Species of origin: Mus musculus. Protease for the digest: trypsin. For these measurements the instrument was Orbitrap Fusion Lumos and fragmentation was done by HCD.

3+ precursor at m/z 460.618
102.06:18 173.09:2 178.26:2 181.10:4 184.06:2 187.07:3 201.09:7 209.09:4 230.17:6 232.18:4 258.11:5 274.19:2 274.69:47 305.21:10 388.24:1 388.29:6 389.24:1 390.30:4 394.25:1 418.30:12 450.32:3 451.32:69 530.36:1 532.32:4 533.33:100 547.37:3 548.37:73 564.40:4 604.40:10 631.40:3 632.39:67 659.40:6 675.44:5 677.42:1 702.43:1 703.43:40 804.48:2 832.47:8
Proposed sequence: (tmtpro)-LDVAEPK(tmtpro)
Reliability: 99%
Elemental formula: C50[13C]14H108N10[15N]4O18
Theoretical neutral mass: 1378.8317 Da
Matched intensity: 89%
Measured neutral mass: 1378.832 Da
Order not shown by the fragments: none
Assignments:
102.06 18 E immonium
173.09 2 int(AE-CO)
178.26 2 ?
181.10 4 ?
184.06 2 ?
187.07 3 ?
201.09 7 int(AE)
209.09 4 ?
230.17 6 ?
232.18 4 ?
258.11 5 ?
274.19 2 ?
274.69 47 y2++
305.21 10 cleaved tag
388.24 1 ?
388.29 6 ?
389.24 1 ?
390.30 4 a1
394.25 1 ?
418.30 12 b1
450.32 3 ?
451.32 69 y1
530.36 1 y2-H2O
532.32 4 ?
533.33 100 b2
547.37 3 ?
548.37 73 y2
564.40 4 ?
604.40 10 a3
631.40 3 ?
632.39 67 b3
659.40 6 y3-H2O
675.44 5 a4
677.42 1 y3
702.43 1 ?
703.43 40 b4
804.48 2 a5
832.47 8 b5